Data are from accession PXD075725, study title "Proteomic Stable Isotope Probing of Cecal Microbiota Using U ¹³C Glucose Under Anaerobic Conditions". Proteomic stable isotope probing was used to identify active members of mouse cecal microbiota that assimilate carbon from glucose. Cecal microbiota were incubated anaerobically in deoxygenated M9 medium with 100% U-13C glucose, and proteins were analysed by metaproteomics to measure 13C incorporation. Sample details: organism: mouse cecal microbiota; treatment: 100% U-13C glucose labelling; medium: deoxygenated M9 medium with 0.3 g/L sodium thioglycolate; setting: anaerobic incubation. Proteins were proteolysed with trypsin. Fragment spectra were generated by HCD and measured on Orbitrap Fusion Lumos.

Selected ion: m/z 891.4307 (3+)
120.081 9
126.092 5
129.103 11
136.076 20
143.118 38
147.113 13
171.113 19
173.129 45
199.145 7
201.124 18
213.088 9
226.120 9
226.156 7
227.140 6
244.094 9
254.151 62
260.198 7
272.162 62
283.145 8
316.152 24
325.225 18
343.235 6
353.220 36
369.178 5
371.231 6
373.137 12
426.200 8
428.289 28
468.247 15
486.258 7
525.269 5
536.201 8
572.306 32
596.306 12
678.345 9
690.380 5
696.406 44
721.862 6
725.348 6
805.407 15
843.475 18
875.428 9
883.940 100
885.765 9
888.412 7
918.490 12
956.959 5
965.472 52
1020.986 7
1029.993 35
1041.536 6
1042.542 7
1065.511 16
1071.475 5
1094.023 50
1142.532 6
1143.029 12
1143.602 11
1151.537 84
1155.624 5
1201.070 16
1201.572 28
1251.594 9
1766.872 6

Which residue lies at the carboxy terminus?
K (lysine).

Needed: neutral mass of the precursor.
Computed: 2671.270 Da. Method: (m/z − 1.00728) × 3.

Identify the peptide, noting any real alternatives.
  GLTVDGAEYPC(+57.02)YNFNKFPGNPALK: 0.99

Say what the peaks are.
m/z 120.081: immonium F
m/z 129.103: y1-H2O
m/z 136.076: immonium Y
m/z 143.118: a2
m/z 147.113: y1
m/z 171.113: b2
m/z 173.129: int(TV-CO)
m/z 201.124: int(TV)
m/z 244.094: int(DGA)
m/z 254.151: b3-H2O
m/z 260.198: y2
m/z 272.162: b3
m/z 316.152: int(TVD)
m/z 343.235: a4
m/z 353.220: b4-H2O
m/z 371.231: b4
m/z 373.137: int(DGAE)
m/z 428.289: y4
m/z 468.247: b5-H2O
m/z 486.258: b5
m/z 525.269: b6-H2O
m/z 596.306: b7-H2O
m/z 696.406: y7
m/z 725.348: b8-H2O
m/z 843.475: y8
m/z 875.428: y15-NH3++
m/z 883.940: y15++
m/z 885.765: p-NH3+++
m/z 888.412: b9-H2O
m/z 956.959: y16-NH3++
m/z 965.472: y16++
m/z 1020.986: y17-H2O++
m/z 1029.993: y17++
m/z 1065.511: y18++
m/z 1094.023: y19++
m/z 1142.532: y20-H2O++
m/z 1143.029: y20-NH3++
m/z 1151.537: y20++
m/z 1201.070: y21++
m/z 1201.572: y21++ iso1
m/z 1251.594: y22++
m/z 1766.872: y15

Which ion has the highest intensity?
What appears at m/z 883.940 is y15++, namely the last 15 residues (PCYNFNKFPGNPALK), charge 2+.